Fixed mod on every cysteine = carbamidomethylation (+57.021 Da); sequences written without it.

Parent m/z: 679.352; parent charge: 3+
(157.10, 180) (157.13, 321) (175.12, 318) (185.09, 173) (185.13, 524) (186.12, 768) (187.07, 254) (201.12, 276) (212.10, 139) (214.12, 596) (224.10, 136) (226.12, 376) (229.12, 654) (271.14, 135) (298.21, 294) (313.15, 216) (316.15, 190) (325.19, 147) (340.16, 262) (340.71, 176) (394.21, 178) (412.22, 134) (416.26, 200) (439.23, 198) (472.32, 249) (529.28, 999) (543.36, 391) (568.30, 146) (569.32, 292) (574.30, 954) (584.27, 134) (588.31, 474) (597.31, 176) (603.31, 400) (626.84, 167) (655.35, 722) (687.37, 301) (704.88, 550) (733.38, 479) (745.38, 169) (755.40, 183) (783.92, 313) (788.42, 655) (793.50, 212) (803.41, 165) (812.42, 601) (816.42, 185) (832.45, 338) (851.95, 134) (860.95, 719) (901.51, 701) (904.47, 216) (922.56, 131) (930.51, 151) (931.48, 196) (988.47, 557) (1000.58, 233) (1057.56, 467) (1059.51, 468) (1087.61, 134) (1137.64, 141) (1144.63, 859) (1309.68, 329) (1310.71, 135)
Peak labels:
y1 175.12
a2 201.12
int(PGG) 212.10
b2 229.12
int(ALL) 298.21
int(PGGT) 313.15
b3 316.15
y6++ 340.71
int(PGGTV) 412.22
y4 472.32
y5 543.36
y10++ 569.32
y17+++ 574.30
y18+++ 603.31
y11++ 626.84
y12++ 655.35
y13++ 704.88
y14++ 755.40
y15++ 783.92
y7 793.50
y16-H2O++ 803.41
y16++ 812.42
y17-H2O++ 851.95
y17++ 860.95
y18++ 904.47
y8 922.56
b19++ 931.48
y10 1137.64
y12 1309.68
Peptide call: IDSPGGTVGDSQEIHAALLR (0.99)
Modified residues: none
Molecular formula: C86H142N26O31
Calculated monoisotopic mass: 2035.0334 Da
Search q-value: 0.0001
Measured neutral mass: 2035.034 Da

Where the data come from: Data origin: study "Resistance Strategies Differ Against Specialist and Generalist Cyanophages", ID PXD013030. Experimental condition: organism: Synechococcus; treatment: cyanophage infection. Proteins were digested with trypsin. Mass spectrometer Q Exactive, fragmentation HCD.